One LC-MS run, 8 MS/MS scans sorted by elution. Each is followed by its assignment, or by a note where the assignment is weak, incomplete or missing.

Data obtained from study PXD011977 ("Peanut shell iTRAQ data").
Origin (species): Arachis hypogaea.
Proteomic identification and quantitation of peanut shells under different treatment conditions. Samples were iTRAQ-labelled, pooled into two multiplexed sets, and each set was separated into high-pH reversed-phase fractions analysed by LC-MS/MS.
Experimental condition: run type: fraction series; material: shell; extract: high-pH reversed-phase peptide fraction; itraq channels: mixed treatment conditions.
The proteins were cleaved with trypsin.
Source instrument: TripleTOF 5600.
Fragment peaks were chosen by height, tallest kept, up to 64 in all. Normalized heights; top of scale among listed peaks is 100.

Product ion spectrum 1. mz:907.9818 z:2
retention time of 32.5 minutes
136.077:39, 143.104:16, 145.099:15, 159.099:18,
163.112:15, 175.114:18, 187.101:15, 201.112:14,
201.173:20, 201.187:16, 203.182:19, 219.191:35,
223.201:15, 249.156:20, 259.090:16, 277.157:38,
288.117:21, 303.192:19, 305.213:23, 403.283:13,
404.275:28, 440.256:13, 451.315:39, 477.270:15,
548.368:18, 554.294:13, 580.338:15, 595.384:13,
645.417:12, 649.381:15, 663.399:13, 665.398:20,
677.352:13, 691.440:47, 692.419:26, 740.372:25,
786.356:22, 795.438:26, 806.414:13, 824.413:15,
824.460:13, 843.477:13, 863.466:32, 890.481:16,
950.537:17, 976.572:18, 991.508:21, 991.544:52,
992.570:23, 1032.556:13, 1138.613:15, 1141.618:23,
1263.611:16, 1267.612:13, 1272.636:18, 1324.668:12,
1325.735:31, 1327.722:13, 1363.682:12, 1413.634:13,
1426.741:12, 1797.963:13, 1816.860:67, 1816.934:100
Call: YIITGEFPAGWEK(+304.21), probability 80%
Fragment ions:
136.077:39 = immonium Y, 143.104:16 = ?, 145.099:15 = ?, 159.099:18 = ?,
163.112:15 = ?, 175.114:18 = ?, 187.101:15 = ?, 201.112:14 = ?,
201.173:20 = ?, 201.187:16 = ?, 203.182:19 = ?, 219.191:35 = ?,
223.201:15 = ?, 249.156:20 = a2, 259.090:16 = ?, 277.157:38 = ?,
288.117:21 = ?, 303.192:19 = ?, 305.213:23 = intact tag, 403.283:13 = ?,
404.275:28 = ?, 440.256:13 = ?, 451.315:39 = y1, 477.270:15 = ?,
548.368:18 = ?, 554.294:13 = ?, 580.338:15 = ?, 595.384:13 = ?,
645.417:12 = ?, 649.381:15 = ?, 663.399:13 = ?, 665.398:20 = ?,
677.352:13 = b6, 691.440:47 = ?, 692.419:26 = ?, 740.372:25 = ?,
786.356:22 = ?, 795.438:26 = ?, 806.414:13 = ?, 824.413:15 = b7,
824.460:13 = ?, 843.477:13 = ?, 863.466:32 = ?, 890.481:16 = ?,
950.537:17 = ?, 976.572:18 = ?, 991.508:21 = ?, 991.544:52 = y6,
992.570:23 = ?, 1032.556:13 = ?, 1138.613:15 = y7, 1141.618:23 = ?,
1263.611:16 = ?, 1267.612:13 = ?, 1272.636:18 = ?, 1324.668:12 = y9,
1325.735:31 = ?, 1327.722:13 = ?, 1363.682:12 = ?, 1413.634:13 = ?,
1426.741:12 = ?, 1797.963:13 = ?, 1816.860:67 = ?, 1816.934:100 = ?

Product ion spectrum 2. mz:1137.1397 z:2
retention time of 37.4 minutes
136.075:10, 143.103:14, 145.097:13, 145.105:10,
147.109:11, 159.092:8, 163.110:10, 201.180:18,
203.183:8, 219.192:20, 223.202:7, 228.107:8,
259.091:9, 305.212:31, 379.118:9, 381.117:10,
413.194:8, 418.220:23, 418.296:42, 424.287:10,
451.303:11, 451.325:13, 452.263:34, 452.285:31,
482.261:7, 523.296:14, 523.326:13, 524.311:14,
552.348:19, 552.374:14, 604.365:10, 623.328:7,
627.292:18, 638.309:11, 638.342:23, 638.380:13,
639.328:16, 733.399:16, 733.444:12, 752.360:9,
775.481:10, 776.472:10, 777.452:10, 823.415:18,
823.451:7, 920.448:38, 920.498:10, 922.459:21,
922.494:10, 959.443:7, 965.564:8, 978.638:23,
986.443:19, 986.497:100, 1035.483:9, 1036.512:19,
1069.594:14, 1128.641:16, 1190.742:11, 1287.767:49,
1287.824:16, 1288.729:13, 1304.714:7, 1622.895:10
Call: (+304.21)-FAN(+0.98)GGAYPPDLSLITK(+304.21), probability 65%
Fragment ions:
136.075:10 = immonium Y, 143.103:14 = ?, 145.097:13 = ?, 145.105:10 = ?,
147.109:11 = ?, 159.092:8 = ?, 163.110:10 = ?, 201.180:18 = ?,
203.183:8 = ?, 219.192:20 = ?, 223.202:7 = ?, 228.107:8 = ?,
259.091:9 = ?, 305.212:31 = ?, 379.118:9 = ?, 381.117:10 = ?,
413.194:8 = ?, 418.220:23 = ?, 418.296:42 = ?, 424.287:10 = a1,
451.303:11 = ?, 451.325:13 = y1, 452.263:34 = ?, 452.285:31 = b1,
482.261:7 = ?, 523.296:14 = ?, 523.326:13 = b2, 524.311:14 = ?,
552.348:19 = ?, 552.374:14 = y2, 604.365:10 = ?, 623.328:7 = ?,
627.292:18 = ?, 638.309:11 = ?, 638.342:23 = b3, 638.380:13 = ?,
639.328:16 = ?, 733.399:16 = ?, 733.444:12 = ?, 752.360:9 = ?,
775.481:10 = ?, 776.472:10 = ?, 777.452:10 = ?, 823.415:18 = b6,
823.451:7 = ?, 920.448:38 = ?, 920.498:10 = ?, 922.459:21 = ?,
922.494:10 = ?, 959.443:7 = ?, 965.564:8 = ?, 978.638:23 = y6,
986.443:19 = ?, 986.497:100 = b7, 1035.483:9 = ?, 1036.512:19 = ?,
1069.594:14 = ?, 1128.641:16 = precursor-17(2+), 1190.742:11 = y8, 1287.767:49 = y9,
1287.824:16 = ?, 1288.729:13 = ?, 1304.714:7 = ?, 1622.895:10 = ?

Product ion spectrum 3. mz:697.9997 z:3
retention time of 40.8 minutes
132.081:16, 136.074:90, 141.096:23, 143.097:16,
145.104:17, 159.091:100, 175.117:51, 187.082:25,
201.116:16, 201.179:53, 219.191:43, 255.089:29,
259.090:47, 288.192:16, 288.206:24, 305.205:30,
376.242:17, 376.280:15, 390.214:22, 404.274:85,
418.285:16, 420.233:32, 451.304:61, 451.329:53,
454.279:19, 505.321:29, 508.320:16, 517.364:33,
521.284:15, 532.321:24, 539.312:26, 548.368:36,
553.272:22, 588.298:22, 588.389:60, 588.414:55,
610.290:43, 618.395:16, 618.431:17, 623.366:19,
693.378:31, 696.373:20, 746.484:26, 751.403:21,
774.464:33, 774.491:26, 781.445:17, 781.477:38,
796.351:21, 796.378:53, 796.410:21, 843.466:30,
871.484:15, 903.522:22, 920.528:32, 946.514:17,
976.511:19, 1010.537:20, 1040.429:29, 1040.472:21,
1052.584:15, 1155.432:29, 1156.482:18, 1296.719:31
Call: (+304.21)-VIAWYDN(+0.98)EWGYSQR, probability 70% / (+304.21)-VIAWYDNEWGYSQR at M+1, probability 20%
The extra dalton could be deamidation or an isotope peak.
Protein match: Glyceraldehyde-3-phosphate dehydrogenase (F8UX79); Position in protein: 379-392
Fragment ions (top candidate):
132.081:16 = ?, 136.074:90 = immonium Y, 141.096:23 = ?, 143.097:16 = ?,
145.104:17 = ?, 159.091:100 = immonium W, 175.117:51 = y1, 187.082:25 = ?,
201.116:16 = ?, 201.179:53 = ?, 219.191:43 = ?, 255.089:29 = ?,
259.090:47 = ?, 288.192:16 = ?, 288.206:24 = ?, 305.205:30 = ?,
376.242:17 = ?, 376.280:15 = a1, 390.214:22 = y3, 404.274:85 = b1,
418.285:16 = ?, 420.233:32 = ?, 451.304:61 = ?, 451.329:53 = ?,
454.279:19 = ?, 505.321:29 = ?, 508.320:16 = ?, 517.364:33 = b2,
521.284:15 = ?, 532.321:24 = ?, 539.312:26 = ?, 548.368:36 = ?,
553.272:22 = y4, 588.298:22 = ?, 588.389:60 = ?, 588.414:55 = b3,
610.290:43 = y5, 618.395:16 = ?, 618.431:17 = ?, 623.366:19 = ?,
693.378:31 = ?, 696.373:20 = ?, 746.484:26 = a4, 751.403:21 = ?,
774.464:33 = ?, 774.491:26 = b4, 781.445:17 = ?, 781.477:38 = ?,
796.351:21 = ?, 796.378:53 = y6, 796.410:21 = ?, 843.466:30 = ?,
871.484:15 = ?, 903.522:22 = ?, 920.528:32 = ?, 946.514:17 = ?,
976.511:19 = ?, 1010.537:20 = ?, 1040.429:29 = y8, 1040.472:21 = ?,
1052.584:15 = b6, 1155.432:29 = ?, 1156.482:18 = ?, 1296.719:31 = ?

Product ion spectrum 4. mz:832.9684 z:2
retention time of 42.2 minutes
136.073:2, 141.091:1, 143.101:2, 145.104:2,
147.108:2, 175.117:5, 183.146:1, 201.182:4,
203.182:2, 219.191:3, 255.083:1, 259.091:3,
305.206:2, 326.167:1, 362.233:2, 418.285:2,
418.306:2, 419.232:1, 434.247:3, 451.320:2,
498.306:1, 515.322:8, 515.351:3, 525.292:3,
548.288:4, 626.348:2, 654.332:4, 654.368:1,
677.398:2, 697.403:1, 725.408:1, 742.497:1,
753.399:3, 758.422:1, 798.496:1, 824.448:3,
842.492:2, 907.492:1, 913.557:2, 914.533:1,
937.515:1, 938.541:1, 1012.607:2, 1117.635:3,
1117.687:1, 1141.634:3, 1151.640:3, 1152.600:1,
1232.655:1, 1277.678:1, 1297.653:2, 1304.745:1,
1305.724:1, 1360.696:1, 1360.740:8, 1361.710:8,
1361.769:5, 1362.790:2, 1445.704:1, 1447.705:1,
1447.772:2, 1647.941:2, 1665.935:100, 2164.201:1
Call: (+304.21)-ENPLGYAVELVR at M+1, probability 55%
Fragment ions:
136.073:2 = immonium Y, 141.091:1 = ?, 143.101:2 = ?, 145.104:2 = ?,
147.108:2 = ?, 175.117:5 = y1, 183.146:1 = ?, 201.182:4 = ?,
203.182:2 = ?, 219.191:3 = ?, 255.083:1 = ?, 259.091:3 = ?,
305.206:2 = intact tag, 326.167:1 = ?, 362.233:2 = ?, 418.285:2 = ?,
418.306:2 = ?, 419.232:1 = ?, 434.247:3 = b1, 451.320:2 = ?,
498.306:1 = ?, 515.322:8 = ?, 515.351:3 = ?, 525.292:3 = ?,
548.288:4 = b2, 626.348:2 = ?, 654.332:4 = ?, 654.368:1 = ?,
677.398:2 = ?, 697.403:1 = ?, 725.408:1 = ?, 742.497:1 = ?,
753.399:3 = ?, 758.422:1 = b4, 798.496:1 = ?, 824.448:3 = ?,
842.492:2 = ?, 907.492:1 = ?, 913.557:2 = ?, 914.533:1 = ?,
937.515:1 = ?, 938.541:1 = ?, 1012.607:2 = ?, 1117.635:3 = ?,
1117.687:1 = ?, 1141.634:3 = ?, 1151.640:3 = ?, 1152.600:1 = ?,
1232.655:1 = ?, 1277.678:1 = ?, 1297.653:2 = ?, 1304.745:1 = ?,
1305.724:1 = ?, 1360.696:1 = ?, 1360.740:8 = ?, 1361.710:8 = ?,
1361.769:5 = ?, 1362.790:2 = ?, 1445.704:1 = ?, 1447.705:1 = ?,
1447.772:2 = ?, 1647.941:2 = ?, 1665.935:100 = ?, 2164.201:1 = ?

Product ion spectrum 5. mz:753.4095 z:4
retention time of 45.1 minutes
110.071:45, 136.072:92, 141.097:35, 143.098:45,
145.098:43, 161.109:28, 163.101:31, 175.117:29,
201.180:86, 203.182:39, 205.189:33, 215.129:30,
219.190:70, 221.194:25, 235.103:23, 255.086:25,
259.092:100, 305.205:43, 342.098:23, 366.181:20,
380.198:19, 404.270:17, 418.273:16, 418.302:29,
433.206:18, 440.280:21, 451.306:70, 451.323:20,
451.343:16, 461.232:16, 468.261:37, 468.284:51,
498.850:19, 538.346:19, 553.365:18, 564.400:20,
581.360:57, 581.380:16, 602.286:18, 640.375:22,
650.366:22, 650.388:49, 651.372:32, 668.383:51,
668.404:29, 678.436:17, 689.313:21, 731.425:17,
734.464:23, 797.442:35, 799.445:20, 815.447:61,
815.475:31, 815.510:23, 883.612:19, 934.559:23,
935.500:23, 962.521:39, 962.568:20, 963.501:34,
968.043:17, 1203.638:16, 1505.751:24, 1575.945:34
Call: (+304.21)-YLSFFLEDDAELEHIK(+304.21)K(+304.21) at M+1, probability 99%
Mods: an iTRAQ 8-plex tag on the N-terminus, an iTRAQ 8-plex tag on K16 and an iTRAQ 8-plex tag on K17; Bonds covered: 11 of 16
Fragment ions:
110.071:45 = immonium H, 136.072:92 = immonium Y, 141.097:35 = ?, 143.098:45 = ?,
145.098:43 = ?, 161.109:28 = ?, 163.101:31 = ?, 175.117:29 = ?,
201.180:86 = ?, 203.182:39 = ?, 205.189:33 = ?, 215.129:30 = ?,
219.190:70 = ?, 221.194:25 = ?, 235.103:23 = ?, 255.086:25 = ?,
259.092:100 = ?, 305.205:43 = ?, 342.098:23 = ?, 366.181:20 = ?,
380.198:19 = ?, 404.270:17 = ?, 418.273:16 = ?, 418.302:29 = ?,
433.206:18 = ?, 440.280:21 = a1, 451.306:70 = ?, 451.323:20 = y1,
451.343:16 = ?, 461.232:16 = ?, 468.261:37 = ?, 468.284:51 = b1,
498.850:19 = y3(2+), 538.346:19 = ?, 553.365:18 = a2, 564.400:20 = ?,
581.360:57 = b2, 581.380:16 = ?, 602.286:18 = ?, 640.375:22 = ?,
650.366:22 = ?, 650.388:49 = b3-18, 651.372:32 = ?, 668.383:51 = b3,
668.404:29 = ?, 678.436:17 = ?, 689.313:21 = ?, 731.425:17 = ?,
734.464:23 = ?, 797.442:35 = b4-18, 799.445:20 = ?, 815.447:61 = b4,
815.475:31 = ?, 815.510:23 = ?, 883.612:19 = y2, 934.559:23 = ?,
935.500:23 = ?, 962.521:39 = b5, 962.568:20 = ?, 963.501:34 = ?,
968.043:17 = y11(2+), 1203.638:16 = ?, 1505.751:24 = b10, 1575.945:34 = y8

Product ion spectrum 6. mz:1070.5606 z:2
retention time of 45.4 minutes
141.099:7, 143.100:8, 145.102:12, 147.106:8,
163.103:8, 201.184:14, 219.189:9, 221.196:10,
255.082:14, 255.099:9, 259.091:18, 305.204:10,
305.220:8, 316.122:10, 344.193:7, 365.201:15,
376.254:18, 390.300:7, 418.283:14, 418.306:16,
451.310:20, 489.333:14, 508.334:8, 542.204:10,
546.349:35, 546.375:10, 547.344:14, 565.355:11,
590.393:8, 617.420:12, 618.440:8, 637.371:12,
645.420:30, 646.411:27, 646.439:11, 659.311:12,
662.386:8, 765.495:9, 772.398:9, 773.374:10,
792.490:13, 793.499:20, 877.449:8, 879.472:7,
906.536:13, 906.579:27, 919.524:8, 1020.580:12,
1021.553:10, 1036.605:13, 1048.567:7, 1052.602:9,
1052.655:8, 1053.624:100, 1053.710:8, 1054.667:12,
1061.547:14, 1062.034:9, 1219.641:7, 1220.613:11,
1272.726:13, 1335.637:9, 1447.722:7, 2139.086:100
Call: (+304.21)-AITTIDTEINQQLSMR at M+2, probability 20% / (+304.21)-AITTIDTEIN(+0.98)QQLSMR at M+1, probability 15% / (+304.21)-AITTIDTEINQ(+0.98)QLSMR at M+1, probability 10% / (+304.21)-AITTIDTEINQQ(+0.98)LSMR at M+1, probability 10%
The extra dalton could be deamidation or an isotope peak.
Fragment ions (top candidate):
141.099:7 = ?, 143.100:8 = ?, 145.102:12 = ?, 147.106:8 = ?,
163.103:8 = ?, 201.184:14 = ?, 219.189:9 = ?, 221.196:10 = ?,
255.082:14 = ?, 255.099:9 = ?, 259.091:18 = ?, 305.204:10 = ?,
305.220:8 = ?, 316.122:10 = ?, 344.193:7 = ?, 365.201:15 = ?,
376.254:18 = b1, 390.300:7 = ?, 418.283:14 = ?, 418.306:16 = ?,
451.310:20 = ?, 489.333:14 = b2, 508.334:8 = ?, 542.204:10 = ?,
546.349:35 = ?, 546.375:10 = ?, 547.344:14 = ?, 565.355:11 = ?,
590.393:8 = b3, 617.420:12 = ?, 618.440:8 = ?, 637.371:12 = ?,
645.420:30 = ?, 646.411:27 = ?, 646.439:11 = ?, 659.311:12 = y11-17(2+),
662.386:8 = ?, 765.495:9 = ?, 772.398:9 = ?, 773.374:10 = ?,
792.490:13 = ?, 793.499:20 = ?, 877.449:8 = ?, 879.472:7 = ?,
906.536:13 = ?, 906.579:27 = ?, 919.524:8 = b6, 1020.580:12 = b7,
1021.553:10 = ?, 1036.605:13 = ?, 1048.567:7 = ?, 1052.602:9 = ?,
1052.655:8 = ?, 1053.624:100 = ?, 1053.710:8 = ?, 1054.667:12 = ?,
1061.547:14 = ?, 1062.034:9 = ?, 1219.641:7 = ?, 1220.613:11 = ?,
1272.726:13 = ?, 1335.637:9 = ?, 1447.722:7 = y12, 2139.086:100 = ?

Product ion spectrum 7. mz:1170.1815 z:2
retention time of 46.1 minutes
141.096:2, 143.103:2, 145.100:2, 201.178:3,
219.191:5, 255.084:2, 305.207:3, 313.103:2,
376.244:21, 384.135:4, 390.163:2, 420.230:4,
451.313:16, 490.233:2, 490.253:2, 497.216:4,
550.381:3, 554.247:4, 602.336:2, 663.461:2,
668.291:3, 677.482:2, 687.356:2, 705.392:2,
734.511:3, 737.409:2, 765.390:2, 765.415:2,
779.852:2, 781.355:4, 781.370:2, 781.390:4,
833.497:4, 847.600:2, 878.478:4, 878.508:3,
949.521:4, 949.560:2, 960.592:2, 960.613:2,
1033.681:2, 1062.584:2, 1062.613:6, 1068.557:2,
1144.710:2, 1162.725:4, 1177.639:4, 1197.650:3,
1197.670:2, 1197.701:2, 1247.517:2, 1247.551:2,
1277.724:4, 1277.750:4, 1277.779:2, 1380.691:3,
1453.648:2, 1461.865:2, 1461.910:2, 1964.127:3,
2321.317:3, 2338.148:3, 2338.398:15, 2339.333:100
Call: (+304.21)-APEYLALN(+0.98)ESVIALVK(+304.21), probability 99%
Mods: an iTRAQ 8-plex tag on the N-terminus, deamidation on N8 and an iTRAQ 8-plex tag on K16; Bonds covered: 13 of 15
Fragment ions:
141.096:2 = ?, 143.103:2 = ?, 145.100:2 = ?, 201.178:3 = ?,
219.191:5 = ?, 255.084:2 = ?, 305.207:3 = ?, 313.103:2 = ?,
376.244:21 = b1, 384.135:4 = ?, 390.163:2 = internal PEY, 420.230:4 = ?,
451.313:16 = y1, 490.233:2 = ?, 490.253:2 = ?, 497.216:4 = ?,
550.381:3 = y2, 554.247:4 = ?, 602.336:2 = b3, 663.461:2 = y3,
668.291:3 = ?, 677.482:2 = ?, 687.356:2 = ?, 705.392:2 = ?,
734.511:3 = y4, 737.409:2 = a4, 765.390:2 = ?, 765.415:2 = b4,
779.852:2 = ?, 781.355:4 = ?, 781.370:2 = ?, 781.390:4 = ?,
833.497:4 = ?, 847.600:2 = y5, 878.478:4 = b5, 878.508:3 = ?,
949.521:4 = b6, 949.560:2 = ?, 960.592:2 = ?, 960.613:2 = ?,
1033.681:2 = y7, 1062.584:2 = ?, 1062.613:6 = b7, 1068.557:2 = ?,
1144.710:2 = y8-18, 1162.725:4 = y8, 1177.639:4 = b8, 1197.650:3 = ?,
1197.670:2 = ?, 1197.701:2 = ?, 1247.517:2 = ?, 1247.551:2 = ?,
1277.724:4 = ?, 1277.750:4 = y9, 1277.779:2 = ?, 1380.691:3 = ?,
1453.648:2 = ?, 1461.865:2 = y11, 1461.910:2 = ?, 1964.127:3 = y15,
2321.317:3 = ?, 2338.148:3 = ?, 2338.398:15 = ?, 2339.333:100 = precursor

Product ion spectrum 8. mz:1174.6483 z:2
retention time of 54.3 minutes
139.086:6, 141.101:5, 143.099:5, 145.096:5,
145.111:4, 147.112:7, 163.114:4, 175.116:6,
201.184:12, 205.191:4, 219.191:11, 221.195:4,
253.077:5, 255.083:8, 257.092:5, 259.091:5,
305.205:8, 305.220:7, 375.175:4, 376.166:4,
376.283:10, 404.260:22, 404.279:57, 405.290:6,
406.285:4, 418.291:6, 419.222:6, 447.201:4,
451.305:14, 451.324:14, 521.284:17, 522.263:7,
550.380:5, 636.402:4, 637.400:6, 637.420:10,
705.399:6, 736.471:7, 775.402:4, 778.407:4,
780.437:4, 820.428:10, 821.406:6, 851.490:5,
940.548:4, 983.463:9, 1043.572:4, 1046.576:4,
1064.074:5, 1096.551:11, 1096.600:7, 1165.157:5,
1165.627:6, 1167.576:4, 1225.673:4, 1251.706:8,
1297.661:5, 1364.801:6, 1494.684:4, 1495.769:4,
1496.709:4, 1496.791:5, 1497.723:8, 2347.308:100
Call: (+304.21)-TDLADYIAELSDVSVK(+304.21) at M+1, probability 99%
Mods: an iTRAQ 8-plex tag on the N-terminus and an iTRAQ 8-plex tag on K16; Bonds covered: 9 of 15
Fragment ions:
139.086:6 = ?, 141.101:5 = ?, 143.099:5 = ?, 145.096:5 = ?,
145.111:4 = ?, 147.112:7 = ?, 163.114:4 = ?, 175.116:6 = ?,
201.184:12 = ?, 205.191:4 = ?, 219.191:11 = ?, 221.195:4 = ?,
253.077:5 = ?, 255.083:8 = ?, 257.092:5 = ?, 259.091:5 = ?,
305.205:8 = ?, 305.220:7 = ?, 375.175:4 = ?, 376.166:4 = ?,
376.283:10 = ?, 404.260:22 = ?, 404.279:57 = ?, 405.290:6 = ?,
406.285:4 = ?, 418.291:6 = ?, 419.222:6 = ?, 447.201:4 = ?,
451.305:14 = ?, 451.324:14 = y1, 521.284:17 = b2, 522.263:7 = ?,
550.380:5 = y2, 636.402:4 = ?, 637.400:6 = ?, 637.420:10 = y3,
705.399:6 = b4, 736.471:7 = ?, 775.402:4 = ?, 778.407:4 = ?,
780.437:4 = ?, 820.428:10 = b5, 821.406:6 = ?, 851.490:5 = ?,
940.548:4 = ?, 983.463:9 = ?, 1043.572:4 = ?, 1046.576:4 = ?,
1064.074:5 = ?, 1096.551:11 = ?, 1096.600:7 = b7, 1165.157:5 = precursor-18(2+),
1165.627:6 = precursor-17(2+), 1167.576:4 = ?, 1225.673:4 = ?, 1251.706:8 = y9,
1297.661:5 = ?, 1364.801:6 = y10, 1494.684:4 = ?, 1495.769:4 = ?,
1496.709:4 = ?, 1496.791:5 = b11, 1497.723:8 = ?, 2347.308:100 = ?